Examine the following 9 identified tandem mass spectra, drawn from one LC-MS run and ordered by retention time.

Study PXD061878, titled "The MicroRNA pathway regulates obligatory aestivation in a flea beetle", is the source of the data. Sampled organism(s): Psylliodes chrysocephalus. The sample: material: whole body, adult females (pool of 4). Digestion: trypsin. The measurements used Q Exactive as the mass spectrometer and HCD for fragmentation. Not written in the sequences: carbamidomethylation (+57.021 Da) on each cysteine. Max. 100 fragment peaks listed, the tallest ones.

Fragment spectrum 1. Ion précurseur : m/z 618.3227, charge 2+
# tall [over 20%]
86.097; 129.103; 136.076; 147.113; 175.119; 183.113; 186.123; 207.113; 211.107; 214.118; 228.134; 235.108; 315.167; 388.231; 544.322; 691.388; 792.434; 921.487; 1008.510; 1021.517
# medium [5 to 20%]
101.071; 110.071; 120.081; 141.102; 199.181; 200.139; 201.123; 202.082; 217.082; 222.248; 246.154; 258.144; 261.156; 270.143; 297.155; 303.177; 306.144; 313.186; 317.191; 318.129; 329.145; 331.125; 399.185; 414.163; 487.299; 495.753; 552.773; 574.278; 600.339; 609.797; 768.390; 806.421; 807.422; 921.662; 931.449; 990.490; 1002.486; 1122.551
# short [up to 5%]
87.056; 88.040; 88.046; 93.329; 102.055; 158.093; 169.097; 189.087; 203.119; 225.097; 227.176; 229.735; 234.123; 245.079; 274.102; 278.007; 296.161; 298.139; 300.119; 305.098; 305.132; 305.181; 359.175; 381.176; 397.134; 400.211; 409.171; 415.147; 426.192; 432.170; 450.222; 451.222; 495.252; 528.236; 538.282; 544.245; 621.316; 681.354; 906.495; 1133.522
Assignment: LNSETFGVAAAR
Assignment confidence: 0.99
Mods: none
Formula: C53H86N16O18
Mass error: +0.2 ppm
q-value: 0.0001
Observed mass: 1234.631 Da
What each peak is:
imm L/I 86.097
b2 228.134
y8 792.434
y10 1008.510
y6 544.322
y7 691.388
y4 388.231
b2-NH3 211.107
y9 921.487
y1 175.119
internal-AAA 214.118
b3 315.167
a2 200.139
y3 317.191
y5 487.299
y10-H2O 2+ 495.753
internal-VAAA 313.186
b3-H2O 297.155
internal-SE 217.082
internal-TFG 306.144
internal-NS 202.082
imm F 120.081
internal-NSE 331.125
y2 246.154
internal-SET 318.129
y11-H2O 2+ 552.773
y11 1122.551
b10 990.490
b5-NH3 528.236
imm N 87.056
internal-SET-H2O 300.119
imm E 102.055
y1-NH3 158.093
b3-NH3 298.139
internal-NSET 432.170
internal-SE-CO 189.087

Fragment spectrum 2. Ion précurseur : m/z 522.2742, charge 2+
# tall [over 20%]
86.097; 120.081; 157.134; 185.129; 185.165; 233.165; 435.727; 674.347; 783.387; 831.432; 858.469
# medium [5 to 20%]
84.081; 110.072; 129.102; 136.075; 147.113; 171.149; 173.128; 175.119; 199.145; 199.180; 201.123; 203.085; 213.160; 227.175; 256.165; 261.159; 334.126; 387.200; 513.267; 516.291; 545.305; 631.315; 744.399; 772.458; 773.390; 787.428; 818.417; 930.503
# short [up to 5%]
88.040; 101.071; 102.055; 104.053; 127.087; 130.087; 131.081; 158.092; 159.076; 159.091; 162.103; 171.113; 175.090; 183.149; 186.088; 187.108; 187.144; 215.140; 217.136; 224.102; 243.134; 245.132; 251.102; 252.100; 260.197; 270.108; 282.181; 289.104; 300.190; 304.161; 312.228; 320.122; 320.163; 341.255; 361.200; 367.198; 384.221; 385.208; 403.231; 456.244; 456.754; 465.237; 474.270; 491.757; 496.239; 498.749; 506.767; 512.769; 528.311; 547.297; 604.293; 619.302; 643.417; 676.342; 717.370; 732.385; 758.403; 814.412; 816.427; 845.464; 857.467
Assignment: FISSIEGYK
Assignment confidence: 0.85
Mods: none
Formula: C49H74N10O15
Mass error: +0.3 ppm
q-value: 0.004
Observed mass: 1042.534 Da
What each peak is:
imm L/I 86.097
a2 233.165
imm F 120.081
y7 783.387
y1-H2O 129.102
y1 147.113
imm K-NH3 84.081
imm Y 136.075
parent-H2O 2+ 513.267
b2 261.159
y1-NH3 130.087
y3 367.198
y4 496.239
imm E 102.055

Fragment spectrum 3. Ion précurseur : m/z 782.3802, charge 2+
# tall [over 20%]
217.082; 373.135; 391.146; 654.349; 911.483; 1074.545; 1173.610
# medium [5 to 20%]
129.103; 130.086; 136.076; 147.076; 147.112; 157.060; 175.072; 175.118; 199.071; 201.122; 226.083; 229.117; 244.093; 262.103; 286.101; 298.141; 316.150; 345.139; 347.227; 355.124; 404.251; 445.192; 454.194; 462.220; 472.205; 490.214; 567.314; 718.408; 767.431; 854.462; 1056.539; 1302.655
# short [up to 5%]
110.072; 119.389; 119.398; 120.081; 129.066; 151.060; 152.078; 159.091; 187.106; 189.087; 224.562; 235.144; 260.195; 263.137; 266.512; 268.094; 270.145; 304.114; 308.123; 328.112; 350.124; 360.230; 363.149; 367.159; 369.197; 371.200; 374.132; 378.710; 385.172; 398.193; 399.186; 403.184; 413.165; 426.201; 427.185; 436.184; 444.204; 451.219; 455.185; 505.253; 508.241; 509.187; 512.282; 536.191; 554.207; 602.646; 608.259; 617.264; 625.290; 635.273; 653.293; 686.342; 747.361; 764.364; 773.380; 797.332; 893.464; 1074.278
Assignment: SSSEVYGSISYGSLK
Assignment confidence: 0.99
Mods: none
Formula: C68H106N16O26
Mass error: -0.4 ppm
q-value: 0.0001
Observed mass: 1562.746 Da
What each peak is:
y10 1074.545
y9 911.483
b4 391.146
b4-H2O 373.135
internal-SE 217.082
y6 654.349
y11 1173.610
internal-SEV 316.150
b5 490.214
b3-H2O 244.093
y4 404.251
b5-H2O 472.205
a5 462.220
y8 854.462
y5 567.314
b2 175.072
internal-SE-H2O 199.071
imm Y 136.076
y7 767.431
internal-SEV-H2O 298.141
y1-H2O 129.103
y3 347.227
a2 147.076
y1 147.112
b2-H2O 157.060
y12 1302.655
y10-H2O 1056.539
internal-SI 201.122
internal-SSE-H2O 286.101
internal-EV 229.117
y1-NH3 130.086
b3 262.103
a4 363.149
y2 260.195
y9-H2O 893.464
internal-SSE 304.114
internal-SSEV 403.184
b8 797.332
internal-SE-CO 189.087
internal-VY 263.137
internal-VY-CO 235.144
y13-H2O 2+ 686.342
parent-H2O 2+ 773.380
b6-H2O 635.273
internal-YGS 308.123
internal-SISY 451.219

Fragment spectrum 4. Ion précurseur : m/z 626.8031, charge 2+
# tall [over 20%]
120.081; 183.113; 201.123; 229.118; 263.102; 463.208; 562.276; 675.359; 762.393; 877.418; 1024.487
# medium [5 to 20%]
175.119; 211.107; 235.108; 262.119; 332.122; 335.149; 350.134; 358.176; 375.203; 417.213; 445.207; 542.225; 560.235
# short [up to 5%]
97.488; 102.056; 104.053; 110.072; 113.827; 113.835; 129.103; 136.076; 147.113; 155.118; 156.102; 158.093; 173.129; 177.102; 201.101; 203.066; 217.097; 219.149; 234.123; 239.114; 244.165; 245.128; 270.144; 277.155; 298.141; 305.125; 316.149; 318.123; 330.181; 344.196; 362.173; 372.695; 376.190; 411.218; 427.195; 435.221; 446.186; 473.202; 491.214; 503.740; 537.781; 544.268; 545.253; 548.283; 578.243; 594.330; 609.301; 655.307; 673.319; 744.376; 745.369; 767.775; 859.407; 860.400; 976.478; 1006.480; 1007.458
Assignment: EVFDSIVQCR
Assignment confidence: 0.99
Mods: only the fixed ones
Formula: C53H85N15O18S
Mass error: -0.1 ppm
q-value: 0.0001
Observed mass: 1251.592 Da
What each peak is:
a2 201.123
y4 562.276
y8 1024.487
imm F 120.081
y6 762.393
y7 877.418
y3 463.208
b2 229.118
internal-FD 263.102
y5 675.359
y2 335.149
b2-H2O 211.107
internal-FDS-H2O 332.122
internal-FDS 350.134
y1 175.119
b5-H2O 560.235
internal-FD-CO 235.108
b3-H2O 358.176
b4-H2O 473.202
internal-DS 203.066
a1 102.056
y7-H2O 859.407
y3-NH3 446.186
y2-NH3 318.123
y4-NH3 545.253
internal-DSI-H2O 298.141
y7-NH3 860.400
y4-H2O 544.268
b3 376.190
y6-H2O 2+ 372.695
b4 491.214
y6-H2O 744.376
y8-H2O 1006.480
internal-VFD 362.173
y1-NH3 158.093
internal-DSI 316.149
b5 578.243
y6-NH3 745.369
b6-H2O 673.319
y8-H2O 2+ 503.740
y8-NH3 1007.458

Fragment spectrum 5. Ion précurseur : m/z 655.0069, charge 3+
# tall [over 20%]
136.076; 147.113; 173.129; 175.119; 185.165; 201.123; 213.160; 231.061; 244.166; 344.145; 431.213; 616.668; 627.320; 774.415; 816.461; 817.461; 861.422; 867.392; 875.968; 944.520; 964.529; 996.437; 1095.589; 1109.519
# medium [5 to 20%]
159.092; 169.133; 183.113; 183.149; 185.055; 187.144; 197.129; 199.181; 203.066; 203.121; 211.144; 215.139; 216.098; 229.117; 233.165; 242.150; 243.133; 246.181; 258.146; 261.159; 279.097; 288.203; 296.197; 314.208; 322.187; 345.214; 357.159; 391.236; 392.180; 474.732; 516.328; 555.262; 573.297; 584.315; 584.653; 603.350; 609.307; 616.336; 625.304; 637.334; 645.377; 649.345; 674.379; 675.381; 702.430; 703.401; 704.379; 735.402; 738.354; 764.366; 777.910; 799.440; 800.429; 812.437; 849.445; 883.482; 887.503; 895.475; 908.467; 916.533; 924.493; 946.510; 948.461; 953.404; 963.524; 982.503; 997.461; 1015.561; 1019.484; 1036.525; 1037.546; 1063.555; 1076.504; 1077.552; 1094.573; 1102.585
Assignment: RIFVEELGASPDNNVFR
Assignment confidence: 0.99
Mods: none
Formula: C87H135N25O27
Mass error: +1.5 ppm
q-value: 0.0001
Observed mass: 1961.999 Da
What each peak is:
y7 861.422
b6 774.415
y7 2+ 431.213
b8 944.520
y1 175.119
y8 948.461
y5 649.345
y6 764.366
y10 1076.504
b5 645.377
b9 1015.561
y8 2+ 474.732
b7 887.503
b4 516.328
b10 1102.585
y2 322.187
y9 1019.484

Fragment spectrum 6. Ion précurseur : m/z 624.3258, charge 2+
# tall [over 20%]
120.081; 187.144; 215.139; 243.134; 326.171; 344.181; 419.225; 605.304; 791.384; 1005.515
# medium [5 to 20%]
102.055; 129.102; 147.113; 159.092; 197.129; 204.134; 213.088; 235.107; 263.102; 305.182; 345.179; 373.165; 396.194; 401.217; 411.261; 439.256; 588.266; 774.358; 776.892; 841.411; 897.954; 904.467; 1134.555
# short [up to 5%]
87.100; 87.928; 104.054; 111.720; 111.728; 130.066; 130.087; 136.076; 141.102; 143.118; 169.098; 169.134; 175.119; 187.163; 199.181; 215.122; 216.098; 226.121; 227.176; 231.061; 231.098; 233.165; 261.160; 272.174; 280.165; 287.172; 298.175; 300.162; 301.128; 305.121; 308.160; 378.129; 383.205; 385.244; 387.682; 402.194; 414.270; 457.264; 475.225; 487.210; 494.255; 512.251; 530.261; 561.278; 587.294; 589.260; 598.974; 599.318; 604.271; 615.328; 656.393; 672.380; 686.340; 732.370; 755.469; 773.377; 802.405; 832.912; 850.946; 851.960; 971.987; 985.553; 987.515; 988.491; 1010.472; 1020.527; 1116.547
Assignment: LETIWWNTGK
Assignment confidence: 0.99
Mods: none
Formula: C59H86N14O16
Mass error: +1.9 ppm
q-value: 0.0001
Observed mass: 1246.637 Da
What each peak is:
a2 215.139
y6 791.384
b2 243.134
y8 1005.515
y5 605.304
b3 344.181
b3-H2O 326.171
y4 419.225
y7 904.467
y3 305.182
imm W 159.092
y2 204.134
y1-H2O 129.102
y6 2+ 396.194
y4-H2O 401.217
imm E 102.055
internal-WW 373.165
b4-H2O 439.256
y9 1134.555
y1 147.113
y6-NH3 774.358
internal-ET-H2O 213.088
y4-NH3 402.194
internal-ET 231.098
internal-WWN 487.210
y5-H2O 587.294
y9-H2O 1116.547
y1-NH3 130.087
y6-H2O 773.377
y6-NH3 2+ 387.682
y8-NH3 988.491
y8-H2O 2+ 494.255
internal-NT 216.098
y3-H2O 287.172
internal-ETIW 530.261
b4 457.264
internal-WN 301.128

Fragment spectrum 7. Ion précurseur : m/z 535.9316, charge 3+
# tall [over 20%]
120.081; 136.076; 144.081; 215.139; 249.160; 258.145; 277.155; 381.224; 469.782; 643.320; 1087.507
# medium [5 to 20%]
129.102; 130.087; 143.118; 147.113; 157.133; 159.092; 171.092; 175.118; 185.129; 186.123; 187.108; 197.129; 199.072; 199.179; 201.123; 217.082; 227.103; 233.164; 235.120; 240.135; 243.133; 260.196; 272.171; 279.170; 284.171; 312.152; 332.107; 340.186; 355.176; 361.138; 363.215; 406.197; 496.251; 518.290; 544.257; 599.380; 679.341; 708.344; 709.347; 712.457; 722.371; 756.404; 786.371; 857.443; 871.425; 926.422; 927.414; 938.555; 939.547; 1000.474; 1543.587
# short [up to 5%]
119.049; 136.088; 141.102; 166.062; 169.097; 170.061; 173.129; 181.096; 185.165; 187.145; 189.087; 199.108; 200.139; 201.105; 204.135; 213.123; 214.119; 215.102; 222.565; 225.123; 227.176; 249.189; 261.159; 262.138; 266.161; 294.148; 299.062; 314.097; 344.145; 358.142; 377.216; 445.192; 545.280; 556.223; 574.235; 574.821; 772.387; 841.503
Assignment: YIEISEDIFDPHK
Assignment confidence: 0.99
Mods: none
Formula: C74H108N16O24
Mass error: +0.5 ppm
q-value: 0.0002
Observed mass: 1604.773 Da
What each peak is:
imm Y 136.076
a2 249.160
y3 381.224
internal-IE-CO 215.139
imm F 120.081
y5 643.320
y9 1087.507
b2 277.155
y7 871.425
internal-PH 235.120
internal-IE 243.133
y1 147.113
y1-H2O 129.102
internal-SED 332.107
b3 406.197
internal-IS 201.123
y3-H2O 363.215
y2 284.171
y6 756.404
y1-NH3 130.087
y4 496.251
internal-SE 217.082
internal-IF-CO 233.164
y9 2+ 544.257
internal-SE-H2O 199.072
y8 1000.474
internal-IE-H2O 225.123
internal-SE-CO 189.087
internal-ISED 445.192
internal-IS-CO 173.129
y2-H2O 266.161
internal-SED-H2O 314.097
internal-IF 261.159

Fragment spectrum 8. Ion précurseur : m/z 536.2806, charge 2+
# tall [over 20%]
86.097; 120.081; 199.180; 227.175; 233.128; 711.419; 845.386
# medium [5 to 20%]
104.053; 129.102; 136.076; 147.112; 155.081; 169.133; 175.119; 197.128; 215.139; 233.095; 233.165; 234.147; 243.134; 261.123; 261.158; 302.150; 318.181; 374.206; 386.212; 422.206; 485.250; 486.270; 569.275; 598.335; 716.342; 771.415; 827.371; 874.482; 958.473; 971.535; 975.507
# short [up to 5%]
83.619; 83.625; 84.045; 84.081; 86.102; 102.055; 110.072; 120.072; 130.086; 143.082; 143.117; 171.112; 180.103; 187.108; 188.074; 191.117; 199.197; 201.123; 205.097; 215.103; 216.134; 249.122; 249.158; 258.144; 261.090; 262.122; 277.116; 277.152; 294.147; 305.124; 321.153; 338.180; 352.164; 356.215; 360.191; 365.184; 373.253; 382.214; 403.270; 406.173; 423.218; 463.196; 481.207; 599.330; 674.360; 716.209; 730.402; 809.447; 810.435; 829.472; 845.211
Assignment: ILEFFGMSK
Assignment confidence: 0.99
Mods: none
Formula: C51H78N10O13S
Mass error: -0.4 ppm
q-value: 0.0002
Observed mass: 1070.547 Da
What each peak is:
imm L/I 86.097
a2 199.180
y7 845.386
b2 227.175
imm F 120.081
y6 716.342
y8 958.473
y5 569.275
y4 422.206
y2 234.147
internal-LE 243.134
internal-LE-CO 215.139
y1-H2O 129.102
y7-H2O 827.371
imm M 104.053
y1 147.112
y3 365.184
b3 356.215
internal-EF 277.116
internal-EFFG 481.207
imm E 102.055
y1-NH3 130.086
internal-FFG 352.164
imm E-H2O 84.045
y2-H2O 216.134
internal-EF-CO 249.122
imm K-NH3 84.081
internal-FG 205.097

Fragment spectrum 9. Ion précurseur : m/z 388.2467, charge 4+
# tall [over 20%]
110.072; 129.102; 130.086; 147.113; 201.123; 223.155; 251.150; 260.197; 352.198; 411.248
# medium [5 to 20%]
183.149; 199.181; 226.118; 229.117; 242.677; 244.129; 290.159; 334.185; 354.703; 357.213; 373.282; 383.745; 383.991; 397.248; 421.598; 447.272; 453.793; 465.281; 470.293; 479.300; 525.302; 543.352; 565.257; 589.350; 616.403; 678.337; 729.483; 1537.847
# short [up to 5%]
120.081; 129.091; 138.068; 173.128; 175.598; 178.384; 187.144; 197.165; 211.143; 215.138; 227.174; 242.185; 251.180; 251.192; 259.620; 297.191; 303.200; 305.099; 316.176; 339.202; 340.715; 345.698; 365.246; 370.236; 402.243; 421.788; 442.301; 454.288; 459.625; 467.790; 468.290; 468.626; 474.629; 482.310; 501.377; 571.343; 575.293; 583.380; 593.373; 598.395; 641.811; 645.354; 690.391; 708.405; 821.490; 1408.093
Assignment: HLTLKDLIDKILK
Assignment confidence: 0.99
Mods: none
Formula: C72H128N18O19
Mass error: -1.7 ppm
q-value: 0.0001
Observed mass: 1548.958 Da
What each peak is:
y1-H2O 129.102
b2 251.150
internal-DL-CO 201.123
y2 260.197
b7 2+ 411.248
y1 147.113
imm H 110.072
b3 352.198
y1-NH3 130.086
a2 223.155
y5 616.403
y3 373.282
b6 2+ 354.703
parent-H2O 4+ 383.745
y8-H2O 2+ 470.293
internal-KD 244.129
b4 465.281
internal-DL 229.117
y4-NH3 2+ 242.677
internal-LI-CO 199.181
b10 2+ 589.350
y8 2+ 479.300
y6 729.483
parent-NH3 4+ 383.991
b9 2+ 525.302
y9 2+ 543.352
internal-LKD 357.213
b4-H2O 447.272
b3-H2O 334.185
y4 2+ 251.192
y4 501.377
y3 2+ 187.144
b6-H2O 2+ 345.698
b12 3+ 468.626
b6 708.405
b6-H2O 690.391
y2-H2O 242.185
internal-LI 227.174
b7 821.490
y6 2+ 365.246
internal-LT 215.138
y7 2+ 421.788
b5 593.373
b8 2+ 467.790
b5 2+ 297.191
b7-H2O 2+ 402.243
y5-H2O 598.395